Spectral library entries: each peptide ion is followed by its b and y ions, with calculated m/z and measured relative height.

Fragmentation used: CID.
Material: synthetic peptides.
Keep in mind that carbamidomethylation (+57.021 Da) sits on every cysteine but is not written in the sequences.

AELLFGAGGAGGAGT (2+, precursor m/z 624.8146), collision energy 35
201.087 = 0.050 (b2),
305.146 = 0.010 (y4),
314.171 = 0.210 (b3),
362.167 = 0.050 (y5),
427.255 = 0.320 (b4),
433.204 = 0.030 (y6),
490.226 = 0.080 (y7),
547.247 = 0.960 (y8),
574.324 = 0.690 (b5),
618.284 = 0.050 (y9),
631.345 = 0.060 (b6),
675.306 = 0.830 (y10),
702.382 = 1.000 (b7),
759.404 = 0.120 (b8),
816.425 = 0.050 (b9),
822.374 = 0.690 (y11),
887.462 = 0.150 (b10),
935.458 = 0.180 (y12),
944.484 = 0.060 (b11),
1001.505 = 0.040 (b12),
1072.542 = 0.100 (b13),
1129.564 = 0.060 (b14)

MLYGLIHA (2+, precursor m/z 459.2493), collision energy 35
227.114 = 0.030 (y2),
245.132 = 0.360 (b2),
337.187 = 0.050 (y6^2),
340.198 = 0.060 (y3),
393.729 = 0.020 (y7^2),
408.195 = 0.090 (b3),
414.725 = 0.080 (b7^2),
453.282 = 0.110 (y4),
510.303 = 0.180 (y5),
578.301 = 0.040 (b5),
673.367 = 1.000 (y6),
691.385 = 0.020 (b6),
786.451 = 0.090 (y7)

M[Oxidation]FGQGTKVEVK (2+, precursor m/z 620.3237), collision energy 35
246.181 = 0.536 (y2),
295.111 = 0.214 (b2),
352.133 = 0.107 (b3),
375.224 = 0.107 (y3),
473.272 = 0.250 (y9^2),
474.292 = 0.179 (y4),
480.191 = 0.107 (b4),
497.737 = 0.071 (b9^2),
546.806 = 0.107 (y10^2),
602.387 = 0.286 (y5),
703.435 = 0.107 (y6),
760.456 = 0.536 (y7),
766.355 = 0.071 (b7),
865.424 = 0.179 (b8),
888.515 = 0.107 (y8),
945.536 = 0.571 (y9),
994.466 = 1.000 (b9),
1092.605 = 0.071 (y10),
1093.535 = 0.393 (b10)

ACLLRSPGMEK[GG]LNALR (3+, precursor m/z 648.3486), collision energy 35
232.075 = 0.130 (b2),
288.203 = 0.070 (y2),
345.159 = 0.120 (b3),
359.240 = 0.130 (y3),
399.718 = 0.010 (b7^2),
414.756 = 0.180 (y6^2),
428.229 = 0.050 (b8^2),
458.243 = 0.030 (b4),
473.283 = 0.510 (y4),
479.277 = 0.060 (y7^2),
493.749 = 0.070 (b9^2),
544.798 = 0.090 (y8^2),
558.270 = 0.100 (b10^2),
573.308 = 0.110 (y9^2),
586.367 = 0.580 (y5),
614.344 = 0.210 (b5),
621.835 = 0.190 (y10^2),
665.351 = 0.130 (y11^2),
679.339 = 0.290 (b11^2),
701.376 = 0.250 (b6),
735.881 = 0.140 (b12^2),
743.401 = 0.280 (y12^2),
792.903 = 0.120 (b13^2),
798.429 = 0.020 (b7),
799.943 = 0.440 (y13^2),
828.505 = 0.330 (y6),
855.451 = 0.110 (b8),
856.485 = 1.000 (y14^2),
884.964 = 0.090 (b15^2),
936.501 = 0.060 (y15^2),
957.548 = 0.110 (y7),
986.491 = 0.180 (b9),
1088.588 = 0.020 (y8),
1115.534 = 0.140 (b10),
1145.609 = 0.020 (y9)

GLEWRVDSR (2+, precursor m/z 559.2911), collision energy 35
175.119 = 0.020 (y1),
262.151 = 0.650 (y2),
409.717 = 0.120 (y6^2),
476.246 = 0.020 (y4),
530.780 = 0.030 (y8^2),
642.336 = 0.020 (b5),
856.431 = 1.000 (b7),
943.463 = 0.010 (b8)

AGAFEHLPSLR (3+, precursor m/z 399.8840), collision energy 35
129.066 = 0.060 (b2),
200.103 = 0.050 (b3),
236.648 = 0.060 (y4^2),
293.190 = 0.020 (y5^2),
307.140 = 0.010 (b6^2),
347.171 = 0.020 (b4),
361.719 = 0.040 (y6^2),
363.682 = 0.080 (b7^2),
375.235 = 0.020 (y3),
426.240 = 0.150 (y7^2),
472.288 = 0.190 (y4),
499.775 = 0.600 (y8^2),
535.293 = 1.000 (y9^2),
563.804 = 0.430 (y10^2),
585.372 = 0.020 (y5),
613.273 = 0.030 (b6),
726.357 = 0.020 (b7)

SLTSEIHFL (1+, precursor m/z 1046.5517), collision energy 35
416.229 = 0.200 (y3),
518.246 = 0.020 (b5),
529.313 = 0.050 (y4),
631.330 = 0.030 (b6),
658.356 = 0.020 (y5),
745.388 = 0.030 (y6),
768.389 = 0.450 (b7),
846.436 = 0.050 (y7),
915.457 = 1.000 (b8)

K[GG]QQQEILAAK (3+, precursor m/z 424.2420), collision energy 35
147.113 = 0.030 (y1),
186.106 = 0.020 (b2^2),
201.639 = 0.030 (y4^2),
218.150 = 0.060 (y2),
250.135 = 0.070 (b3^2),
258.181 = 0.080 (y5^2),
289.187 = 0.440 (y3),
314.164 = 0.290 (b4^2),
322.703 = 0.020 (y6^2),
371.204 = 0.200 (b2),
378.685 = 0.760 (b5^2),
386.732 = 0.340 (y7^2),
402.271 = 1.000 (y4),
435.227 = 0.340 (b6^2),
450.761 = 0.120 (y8^2),
491.769 = 0.180 (b7^2),
499.262 = 0.180 (b3),
515.355 = 0.810 (y5),
527.288 = 0.080 (b8^2),
562.807 = 0.050 (b9^2),
627.321 = 0.090 (b4),
644.398 = 0.380 (y6),
756.363 = 0.170 (b5),
772.456 = 0.040 (y7),
869.448 = 0.030 (b6)

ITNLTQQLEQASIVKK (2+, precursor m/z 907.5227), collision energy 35
275.208 = 0.078 (y2),
329.182 = 0.143 (b3),
374.276 = 0.182 (y3),
442.266 = 0.091 (b4),
487.360 = 0.130 (y4),
508.311 = 0.065 (y9^2),
543.314 = 0.117 (b5),
572.340 = 0.039 (y10^2),
574.392 = 0.338 (y5),
636.370 = 0.091 (y11^2),
645.429 = 0.312 (y6),
671.372 = 0.143 (b6),
686.893 = 0.338 (y12^2),
743.435 = 0.312 (y13^2),
773.488 = 0.520 (y7),
799.431 = 0.377 (b7),
800.457 = 1.000 (y14^2),
834.470 = 0.273 (b15^2),
850.981 = 0.662 (y15^2),
902.531 = 0.013 (y8),
912.515 = 0.039 (b8),
1015.615 = 0.831 (y9),
1041.557 = 0.221 (b9),
1143.673 = 0.779 (y10),
1169.616 = 0.143 (b10),
1240.653 = 0.234 (b11),
1271.732 = 0.779 (y11),
1327.685 = 0.091 (b12),
1372.779 = 0.909 (y12),
1440.769 = 0.091 (b13),
1485.864 = 0.104 (y13),
1539.838 = 0.182 (b14),
1599.906 = 0.065 (y14),
1667.933 = 0.039 (b15)

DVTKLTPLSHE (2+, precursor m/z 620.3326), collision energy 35
215.103 = 0.109 (b2),
285.119 = 0.152 (y2),
316.150 = 0.087 (b3),
372.151 = 0.261 (y3),
378.219 = 0.022 (b7^2),
434.761 = 0.043 (b8^2),
444.245 = 0.130 (b4),
462.761 = 0.152 (y8^2),
478.277 = 0.022 (b9^2),
485.235 = 0.043 (y4),
513.285 = 0.500 (y9^2),
546.806 = 0.304 (b10^2),
557.329 = 0.261 (b5),
562.819 = 0.587 (y10^2),
582.288 = 1.000 (y5),
658.377 = 0.326 (b6),
683.336 = 0.630 (y6),
796.420 = 0.543 (y7),
868.514 = 0.130 (b8),
924.515 = 0.109 (y8),
955.546 = 0.174 (b9),
1025.563 = 0.130 (y9)

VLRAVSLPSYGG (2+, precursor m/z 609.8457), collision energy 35
296.124 = 0.050 (y3),
369.261 = 0.020 (b3),
383.156 = 0.010 (y4),
418.771 = 0.010 (b8^2),
440.298 = 0.020 (b4),
462.287 = 0.030 (b9^2),
480.209 = 0.820 (y5),
503.769 = 0.030 (y10^2),
539.366 = 0.180 (b5),
543.819 = 0.120 (b10^2),
560.311 = 0.020 (y11^2),
572.330 = 0.190 (b11^2),
593.293 = 0.060 (y6),
626.398 = 0.060 (b6),
680.325 = 0.090 (y7),
739.482 = 1.000 (b7),
836.535 = 0.010 (b8),
850.430 = 0.020 (y9),
923.567 = 0.100 (b9),
1006.532 = 0.020 (y10),
1086.631 = 0.010 (b10)